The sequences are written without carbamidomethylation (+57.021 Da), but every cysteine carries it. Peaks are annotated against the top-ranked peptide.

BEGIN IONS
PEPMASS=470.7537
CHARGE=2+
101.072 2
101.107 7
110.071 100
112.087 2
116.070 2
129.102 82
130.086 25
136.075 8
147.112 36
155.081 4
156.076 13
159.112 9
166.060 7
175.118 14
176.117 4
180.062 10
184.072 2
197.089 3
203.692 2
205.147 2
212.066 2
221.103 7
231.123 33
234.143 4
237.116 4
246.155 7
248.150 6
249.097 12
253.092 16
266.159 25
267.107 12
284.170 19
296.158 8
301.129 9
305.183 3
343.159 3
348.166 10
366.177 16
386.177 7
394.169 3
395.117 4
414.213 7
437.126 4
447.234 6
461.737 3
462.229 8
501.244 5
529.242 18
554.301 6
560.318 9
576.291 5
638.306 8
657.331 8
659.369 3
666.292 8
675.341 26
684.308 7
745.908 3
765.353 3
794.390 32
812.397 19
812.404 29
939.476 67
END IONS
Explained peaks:
147.112 → y1 +K
284.170 → y2 +H
447.234 → y3 +Y
560.318 → y4 +L
675.341 → y5 +D
812.404 → y6 +H
266.159 → b2 +KH
657.331 → b5 +DLY
794.390 → b6 +H
129.102 → y1-H2O
130.086 → y1-NH3
248.150 → b2-H2O
101.107 → a1
253.092 → int HD
301.129 → int YH
366.177 → int HDL
414.213 → int LYH
529.242 → int HDLY
110.071 → immonium H
136.075 → immonium Y
Proposed peptide: KHDLYHK
Confidence in the match: 98%
Close rivals: none
Modified residues: none; Chemical formula: C43H65N13O11; Matched intensity: 58%; Precursor neutral mass: 939.493 Da

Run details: The digesting enzyme was trypsin. Instrument for these spectra: Q Exactive. Fragments with a clear isotope pattern were recalculated as singly charged ions.